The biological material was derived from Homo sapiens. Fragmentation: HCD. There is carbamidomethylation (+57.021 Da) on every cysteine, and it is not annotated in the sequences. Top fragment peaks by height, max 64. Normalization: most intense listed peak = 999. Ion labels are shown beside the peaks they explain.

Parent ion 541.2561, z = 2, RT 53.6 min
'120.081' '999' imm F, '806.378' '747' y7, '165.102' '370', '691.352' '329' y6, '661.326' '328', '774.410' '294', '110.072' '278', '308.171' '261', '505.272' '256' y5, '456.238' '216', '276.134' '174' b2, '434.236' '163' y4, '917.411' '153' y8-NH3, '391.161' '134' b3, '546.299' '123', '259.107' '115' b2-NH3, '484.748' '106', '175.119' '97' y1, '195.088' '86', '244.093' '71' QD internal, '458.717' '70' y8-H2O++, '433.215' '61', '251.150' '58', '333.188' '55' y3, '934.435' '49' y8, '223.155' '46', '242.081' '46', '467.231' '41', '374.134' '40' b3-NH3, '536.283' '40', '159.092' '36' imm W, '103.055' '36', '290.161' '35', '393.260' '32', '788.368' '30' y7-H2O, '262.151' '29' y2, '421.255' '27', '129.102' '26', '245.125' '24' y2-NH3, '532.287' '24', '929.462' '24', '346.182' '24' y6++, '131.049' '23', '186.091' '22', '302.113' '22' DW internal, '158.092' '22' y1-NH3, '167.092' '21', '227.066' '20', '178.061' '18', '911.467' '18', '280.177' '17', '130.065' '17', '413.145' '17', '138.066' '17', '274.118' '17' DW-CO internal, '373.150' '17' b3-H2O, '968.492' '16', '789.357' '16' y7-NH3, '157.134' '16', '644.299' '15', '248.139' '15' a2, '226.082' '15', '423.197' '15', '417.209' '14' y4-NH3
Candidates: {"FQDWATASR": "near certain"}
Mods: none | Precursor error: -1.1 ppm | Matched intensity: 57% | Cleavages seen: 8 of 8 | Protein match: Corticosteroid-binding globulin (SERPINA6, P08185) | Observed mass: 1080.498 Da